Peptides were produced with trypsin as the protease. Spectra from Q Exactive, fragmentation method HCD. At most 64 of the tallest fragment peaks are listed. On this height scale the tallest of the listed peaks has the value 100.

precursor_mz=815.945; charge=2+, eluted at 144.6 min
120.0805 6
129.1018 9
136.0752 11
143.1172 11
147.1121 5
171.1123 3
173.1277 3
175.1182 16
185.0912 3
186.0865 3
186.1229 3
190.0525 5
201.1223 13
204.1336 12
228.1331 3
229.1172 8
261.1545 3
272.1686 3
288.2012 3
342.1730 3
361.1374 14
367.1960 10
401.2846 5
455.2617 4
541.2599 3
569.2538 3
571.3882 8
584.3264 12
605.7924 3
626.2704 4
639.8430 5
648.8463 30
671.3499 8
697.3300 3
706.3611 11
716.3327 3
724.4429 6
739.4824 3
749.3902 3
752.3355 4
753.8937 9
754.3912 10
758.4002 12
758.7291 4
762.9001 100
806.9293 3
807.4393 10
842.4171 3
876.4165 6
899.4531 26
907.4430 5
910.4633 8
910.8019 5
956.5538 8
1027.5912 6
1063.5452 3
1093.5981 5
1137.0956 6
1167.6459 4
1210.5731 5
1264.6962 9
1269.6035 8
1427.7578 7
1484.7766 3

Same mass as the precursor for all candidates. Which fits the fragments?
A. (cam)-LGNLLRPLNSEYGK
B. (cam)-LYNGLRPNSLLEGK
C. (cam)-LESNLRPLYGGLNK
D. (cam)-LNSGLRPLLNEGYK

Answer A: (cam)-LGNLLRPLNSEYGK. b and y ions with a match: 13 for A, 5 for B, 4 for C and 5 for D.

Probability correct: 85%
Labelled peaks: y1-H2O (129.1018) | imm(Y) (136.0752) | a1 (143.1172) | y1 (147.1121) | b1 (171.1123) | y2-H2O (186.1229) | y2 (204.1336) | b2 (228.1331) | b3 (342.1730) | y3 (367.1960) | b4 (455.2617) | internal-PLNSE (541.2599) | b6 (724.4429) | prec-NH3^2 (807.4393) | y8 (907.4430) | y9 (1063.5452) | b11 (1264.6962) | b12 (1427.7578) | b13 (1484.7766)